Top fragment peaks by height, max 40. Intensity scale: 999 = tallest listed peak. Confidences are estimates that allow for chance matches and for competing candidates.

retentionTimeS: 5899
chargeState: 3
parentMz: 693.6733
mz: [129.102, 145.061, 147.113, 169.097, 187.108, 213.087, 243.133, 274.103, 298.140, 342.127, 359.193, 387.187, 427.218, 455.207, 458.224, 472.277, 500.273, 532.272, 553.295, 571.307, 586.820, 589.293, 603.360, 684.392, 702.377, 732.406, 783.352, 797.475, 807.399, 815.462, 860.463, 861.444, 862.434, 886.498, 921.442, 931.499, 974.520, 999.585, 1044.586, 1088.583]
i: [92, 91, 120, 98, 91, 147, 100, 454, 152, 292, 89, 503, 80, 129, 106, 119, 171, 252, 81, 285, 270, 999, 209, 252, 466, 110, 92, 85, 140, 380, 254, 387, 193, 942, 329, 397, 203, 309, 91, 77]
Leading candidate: AGSELDNLSSAINDQQAFAK [0.90]
Chemical formula: C87H139N25O34
Share of listed intensity explained: 9%
Backbone bonds with an ion: 4 of 19
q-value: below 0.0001
Observed mass: 2077.998 Da
Order not fixed by the main ion series: A1-L5, D6-I12, D14-A19
Annotation: 147.113 [y1], 807.399 [y7], 921.442 [y8], 458.224 [b5], 129.102 [y1-H2O], 783.352 [b8-NH3]
Further peaks fit a co-eluting peptide: SGELIALLGPSGSGK [z=2] - 145.061 [b2], 274.103 [b3], 387.187 [b4], 500.273 [b5], 532.272 [y6], 571.307 [b6], 589.293 [y7], 684.392 [b7], 702.377 [y8], 797.475 [b8], 815.462 [y9], 886.498 [y10], 999.585 [y11]

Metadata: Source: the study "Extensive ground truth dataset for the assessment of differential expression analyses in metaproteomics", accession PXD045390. Protein digestion was performed with trypsin. Mass spectrometer: Orbitrap Exploris 480. Fragmentation method: HCD.